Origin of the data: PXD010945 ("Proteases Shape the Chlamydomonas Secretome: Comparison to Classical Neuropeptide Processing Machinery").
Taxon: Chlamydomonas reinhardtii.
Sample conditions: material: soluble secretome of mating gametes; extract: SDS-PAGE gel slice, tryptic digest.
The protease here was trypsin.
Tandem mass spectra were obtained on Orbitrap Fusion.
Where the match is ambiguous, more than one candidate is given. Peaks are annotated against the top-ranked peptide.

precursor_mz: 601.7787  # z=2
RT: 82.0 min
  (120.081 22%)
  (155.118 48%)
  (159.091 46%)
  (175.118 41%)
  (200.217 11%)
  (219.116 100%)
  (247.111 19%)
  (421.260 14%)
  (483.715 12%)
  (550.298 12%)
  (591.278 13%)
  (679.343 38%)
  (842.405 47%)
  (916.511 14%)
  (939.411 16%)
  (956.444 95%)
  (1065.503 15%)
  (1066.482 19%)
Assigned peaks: 175.118 y1 +R, 421.260 y3 +FV, 550.298 y4 +E, 679.343 y5 +E, 842.405 y6 +Y, 956.444 y7 +N, 247.111 b2 +M[Oxidation]V, 939.411 y7-NH3, 219.116 a2, 120.081 Imm-F
Assignment: M[Oxidation]VNYEEFVR
Estimated confidence: secure, 99%
Theoretical neutral mass: 1201.5438 Da
Backbone bonds with an ion: 6 of 8
Species: Chlamydomonas reinhardtii
Observed mass: 1201.543 Da